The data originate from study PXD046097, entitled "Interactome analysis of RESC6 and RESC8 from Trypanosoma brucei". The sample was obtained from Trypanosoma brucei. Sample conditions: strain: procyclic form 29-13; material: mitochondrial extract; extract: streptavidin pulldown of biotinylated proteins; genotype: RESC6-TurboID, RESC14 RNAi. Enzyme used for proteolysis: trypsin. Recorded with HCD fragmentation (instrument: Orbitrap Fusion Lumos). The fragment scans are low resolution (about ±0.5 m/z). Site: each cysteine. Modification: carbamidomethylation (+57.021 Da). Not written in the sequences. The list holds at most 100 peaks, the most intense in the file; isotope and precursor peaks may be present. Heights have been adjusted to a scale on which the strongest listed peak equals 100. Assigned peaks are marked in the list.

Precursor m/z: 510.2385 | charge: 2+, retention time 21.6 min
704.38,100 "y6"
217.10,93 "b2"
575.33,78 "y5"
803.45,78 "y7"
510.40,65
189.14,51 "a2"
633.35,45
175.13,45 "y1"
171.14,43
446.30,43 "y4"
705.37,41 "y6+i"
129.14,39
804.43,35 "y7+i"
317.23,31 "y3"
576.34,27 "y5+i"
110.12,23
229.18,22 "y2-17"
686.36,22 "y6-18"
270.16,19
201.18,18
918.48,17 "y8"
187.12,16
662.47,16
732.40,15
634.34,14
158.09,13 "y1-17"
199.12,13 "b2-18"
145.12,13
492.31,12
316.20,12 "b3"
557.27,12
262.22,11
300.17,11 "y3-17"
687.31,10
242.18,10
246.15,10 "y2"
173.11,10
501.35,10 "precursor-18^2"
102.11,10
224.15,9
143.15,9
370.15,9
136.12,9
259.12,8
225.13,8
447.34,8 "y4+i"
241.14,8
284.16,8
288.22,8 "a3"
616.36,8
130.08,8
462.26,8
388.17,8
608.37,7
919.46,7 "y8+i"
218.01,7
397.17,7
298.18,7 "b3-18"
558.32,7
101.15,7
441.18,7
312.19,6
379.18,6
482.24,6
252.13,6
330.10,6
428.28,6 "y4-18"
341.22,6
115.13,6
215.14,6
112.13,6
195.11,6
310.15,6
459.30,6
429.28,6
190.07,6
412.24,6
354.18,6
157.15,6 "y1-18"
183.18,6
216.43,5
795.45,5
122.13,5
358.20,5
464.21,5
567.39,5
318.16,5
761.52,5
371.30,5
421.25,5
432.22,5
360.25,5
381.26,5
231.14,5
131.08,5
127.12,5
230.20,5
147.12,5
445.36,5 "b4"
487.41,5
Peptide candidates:
1) TDVEEEAAR, probability 0.99
Modifications: none; Molecular formula: C40H66N12O19; Share of listed intensity explained: 52%; Bonds covered: 8 of 8; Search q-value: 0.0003; Source protein: Kinetoplast-associated protein, putative (Tb08.10K10.440, Q57YV4); Location: 408-416; Protein's organism: Trypanosoma brucei; Order taken from the database: none